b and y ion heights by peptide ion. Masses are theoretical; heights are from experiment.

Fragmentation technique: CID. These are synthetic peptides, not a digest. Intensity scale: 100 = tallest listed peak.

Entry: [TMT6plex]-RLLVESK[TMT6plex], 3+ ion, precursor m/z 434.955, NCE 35
(188.642, 2) = y1^2
(193.639, 5) = b1^2
(232.158, 5) = y2^2
(250.181, 3) = b2^2
(306.723, 13) = b3^2
(346.213, 5) = y4^2
(356.258, 16) = b4^2
(376.276, 52) = y1
(386.271, 13) = b1
(402.755, 13) = y5^2
(420.779, 100) = b5^2
(459.297, 7) = y6^2
(463.308, 61) = y2
(464.295, 23) = b6^2
(499.355, 5) = b2
(592.350, 36) = y3
(612.439, 5) = b3
(691.419, 8) = y4
(711.508, 5) = b4
(804.503, 2) = y5
(840.550, 2) = b5
(917.587, 2) = y6

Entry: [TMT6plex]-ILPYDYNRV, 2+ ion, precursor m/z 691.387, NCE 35
(343.254, 34) = b1
(388.230, 1) = y3
(456.338, 46) = b2
(463.722, 2) = y7^2
(520.264, 1) = y8^2
(551.294, 96) = y4
(553.391, 3) = b3
(632.848, 34) = b8^2
(666.321, 3) = y5
(716.454, 6) = b4
(829.384, 2) = y6
(831.481, 100) = b5
(926.437, 59) = y7
(994.545, 6) = b6
(1039.521, 35) = y8
(1108.588, 5) = b7

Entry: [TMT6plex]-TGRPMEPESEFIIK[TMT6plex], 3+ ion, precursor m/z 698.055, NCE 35
(376.276, 75) = y1
(451.242, 50) = b6^2
(489.360, 75) = y2
(564.289, 50) = b8^2
(602.444, 50) = y3
(672.327, 75) = b10^2
(745.861, 100) = b11^2
(749.512, 50) = y4
(802.403, 75) = b12^2
(858.945, 25) = b13^2
(1191.682, 25) = y8

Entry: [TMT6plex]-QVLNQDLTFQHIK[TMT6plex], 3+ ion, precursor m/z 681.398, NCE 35
(245.184, 1) = y2^2
(313.713, 25) = y3^2
(358.229, 12) = b1
(376.276, 100) = y1
(377.742, 16) = y4^2
(451.276, 15) = y5^2
(457.297, 16) = b2
(489.360, 93) = y2
(501.800, 12) = y6^2
(558.342, 75) = y7^2
(570.381, 29) = b3
(615.856, 9) = y8^2
(626.419, 81) = y3
(684.424, 6) = b4
(736.907, 16) = y10^2
(754.477, 27) = y4
(777.417, 55) = b11^2
(793.449, 9) = y11^2
(812.483, 21) = b5
(833.959, 44) = b12^2
(842.983, 15) = y12^2
(901.546, 22) = y5
(927.510, 85) = b6
(1002.593, 17) = y6
(1040.594, 31) = b7
(1115.677, 4) = y7
(1141.641, 24) = b8
(1288.710, 7) = b9
(1416.768, 22) = b10

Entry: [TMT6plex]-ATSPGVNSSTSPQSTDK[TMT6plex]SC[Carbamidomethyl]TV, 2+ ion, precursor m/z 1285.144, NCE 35
(402.255, 8) = b2
(466.197, 1) = y4
(586.340, 1) = b4
(643.361, 1) = b5
(676.340, 4) = y10^2
(719.856, 2) = y11^2
(770.380, 1) = y12^2
(823.455, 100) = y5
(856.473, 6) = b7
(857.412, 7) = y14^2
(914.433, 2) = y15^2
(938.481, 18) = y6
(943.505, 5) = b8
(963.967, 3) = y16^2
(992.478, 5) = y17^2
(1030.537, 8) = b9
(1039.529, 17) = y7
(1041.005, 14) = y18^2
(1052.550, 13) = b17^2
(1084.521, 1) = y19^2
(1096.066, 20) = b18^2
(1126.561, 31) = y8
(1131.584, 23) = b10
(1176.081, 10) = b19^2
(1218.616, 51) = b11
(1226.605, 22) = b20^2
(1254.620, 19) = y9
(1315.669, 2) = b12
(1351.672, 74) = y10
(1438.704, 23) = y11
(1443.728, 11) = b13
(1530.760, 5) = b14
(1539.752, 1) = y12
(1626.784, 1) = y13
(1631.807, 4) = b15
(1746.834, 32) = b16
(1983.949, 2) = y17

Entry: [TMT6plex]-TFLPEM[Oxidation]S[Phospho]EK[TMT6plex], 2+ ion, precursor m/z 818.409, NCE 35
(331.218, 10) = b1
(376.276, 15) = y1
(474.701, 2) = y5^2
(478.286, 35) = b2
(505.318, 29) = y2
(523.227, 2) = y6^2
(591.370, 100) = b3
(672.317, 3) = y3
(688.423, 3) = b4
(948.395, 12) = y5
(964.501, 4) = b6
(1045.447, 51) = y6
(1158.531, 9) = y7
(1260.542, 2) = b8
(1305.600, 5) = y8

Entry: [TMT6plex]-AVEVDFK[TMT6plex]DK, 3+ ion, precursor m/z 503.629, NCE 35
(147.113, 2) = y1
(262.140, 6) = y2
(301.207, 3) = b1
(310.202, 5) = y3^2
(383.737, 100) = y4^2
(400.276, 5) = b2
(441.250, 12) = y5^2
(490.784, 34) = y6^2
(529.318, 30) = b3
(555.306, 2) = y7^2
(604.840, 2) = y8^2
(619.398, 16) = y3
(624.374, 34) = b7^2
(628.387, 8) = b4
(681.887, 62) = b8^2
(743.414, 47) = b5
(766.466, 2) = y4
(881.493, 3) = y5
(890.482, 2) = b6

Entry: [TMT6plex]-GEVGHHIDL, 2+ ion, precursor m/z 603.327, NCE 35
(355.195, 2) = b5^2
(416.234, 4) = b2
(423.725, 100) = b6^2
(480.267, 44) = b7^2
(497.272, 12) = y4
(515.303, 4) = b3
(537.780, 42) = b8^2
(572.324, 10) = b4
(634.331, 1) = y5
(691.352, 1) = y6
(709.383, 40) = b5
(790.421, 2) = y7
(846.442, 4) = b6

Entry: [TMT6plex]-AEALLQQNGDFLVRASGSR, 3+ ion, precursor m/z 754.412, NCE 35
(301.207, 3) = b1
(366.709, 1) = y7^2
(406.204, 3) = y4
(423.251, 1) = y8^2
(430.250, 8) = b2
(477.242, 7) = y5
(496.785, 100) = y9^2
(501.287, 12) = b3
(554.299, 2) = y10^2
(582.810, 57) = y11^2
(614.371, 25) = b4
(639.831, 1) = y12^2
(703.860, 3) = y13^2
(727.455, 19) = b5
(824.432, 6) = y15^2
(855.514, 13) = b6
(880.974, 5) = y16^2
(892.996, 3) = b14^2
(916.492, 10) = y17^2
(972.031, 1) = b16^2
(981.014, 2) = y18^2
(983.572, 6) = b7
(992.564, 4) = y9
(1044.058, 5) = b18^2
(1097.615, 2) = b8
(1164.612, 3) = y11
(1269.664, 8) = b10

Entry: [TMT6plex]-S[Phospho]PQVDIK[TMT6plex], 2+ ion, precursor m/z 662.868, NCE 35
(376.276, 13) = y1
(397.169, 42) = b1
(464.787, 2) = y6^2
(489.360, 64) = y2
(604.387, 26) = y3
(622.280, 7) = b3
(703.455, 8) = y4
(721.348, 9) = b4
(831.514, 2) = y5
(836.375, 36) = b5
(928.567, 100) = y6
(949.459, 6) = b6